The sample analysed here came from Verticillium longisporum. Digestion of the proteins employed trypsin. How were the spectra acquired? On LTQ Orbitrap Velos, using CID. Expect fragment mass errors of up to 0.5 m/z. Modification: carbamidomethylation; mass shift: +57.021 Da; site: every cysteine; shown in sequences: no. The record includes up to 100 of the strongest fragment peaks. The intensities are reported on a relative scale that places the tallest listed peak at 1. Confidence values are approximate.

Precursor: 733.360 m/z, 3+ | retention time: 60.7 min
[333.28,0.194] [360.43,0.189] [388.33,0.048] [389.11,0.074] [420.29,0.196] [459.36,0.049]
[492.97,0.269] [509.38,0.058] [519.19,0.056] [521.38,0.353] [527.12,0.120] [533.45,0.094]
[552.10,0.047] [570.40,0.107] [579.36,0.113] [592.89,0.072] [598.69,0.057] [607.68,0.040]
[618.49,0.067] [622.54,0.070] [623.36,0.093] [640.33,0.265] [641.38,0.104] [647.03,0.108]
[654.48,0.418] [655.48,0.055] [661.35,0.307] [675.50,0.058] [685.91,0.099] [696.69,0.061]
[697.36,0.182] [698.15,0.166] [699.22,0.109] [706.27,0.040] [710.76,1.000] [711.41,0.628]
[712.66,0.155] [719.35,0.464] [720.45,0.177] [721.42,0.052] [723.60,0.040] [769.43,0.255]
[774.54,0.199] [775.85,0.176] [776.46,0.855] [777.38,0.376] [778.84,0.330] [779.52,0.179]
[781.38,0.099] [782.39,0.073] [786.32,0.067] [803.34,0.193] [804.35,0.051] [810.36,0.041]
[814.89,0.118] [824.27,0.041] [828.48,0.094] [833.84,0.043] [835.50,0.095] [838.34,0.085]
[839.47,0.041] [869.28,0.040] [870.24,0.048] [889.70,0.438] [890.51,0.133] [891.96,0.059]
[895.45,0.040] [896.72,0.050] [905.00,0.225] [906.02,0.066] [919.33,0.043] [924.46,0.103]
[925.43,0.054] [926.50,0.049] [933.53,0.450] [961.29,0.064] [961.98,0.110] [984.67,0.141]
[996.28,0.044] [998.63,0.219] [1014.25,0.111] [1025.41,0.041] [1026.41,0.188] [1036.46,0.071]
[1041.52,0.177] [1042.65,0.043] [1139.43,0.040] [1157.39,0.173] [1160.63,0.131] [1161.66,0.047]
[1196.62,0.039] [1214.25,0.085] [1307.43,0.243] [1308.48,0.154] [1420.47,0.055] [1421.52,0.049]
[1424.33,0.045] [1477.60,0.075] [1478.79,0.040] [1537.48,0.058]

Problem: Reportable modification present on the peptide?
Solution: Yes, namely methylation on E9.

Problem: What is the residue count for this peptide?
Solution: Its length is 19 residues.

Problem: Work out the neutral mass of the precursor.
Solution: (m/z − 1.00728) × 3 = 2197.058 Da.

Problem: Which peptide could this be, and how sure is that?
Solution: TTFGYEEWE(me)GPLIQISGEK
Est. probability: 90%

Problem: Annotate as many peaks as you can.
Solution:
  333.28 y3
  420.29 y4
  533.45 y5
  661.35 y6
  774.54 y7
  984.67 y9
  492.97 y9^2
  1041.52 y10
  521.38 y10^2
  592.89 y11^2
  685.91 y12^2
  814.89 y14^2
  896.72 y15^2
  998.63 y17^2
  570.40 b5
  828.48 b7
  1157.39 b9
  579.36 b9^2
  769.43 b13^2
  889.70 b15^2
  933.53 b16^2
  961.98 b17^2
  1026.41 b18^2
  810.36 b7-H2O
  1196.62 b10-H2O
  1042.65 y10 M+1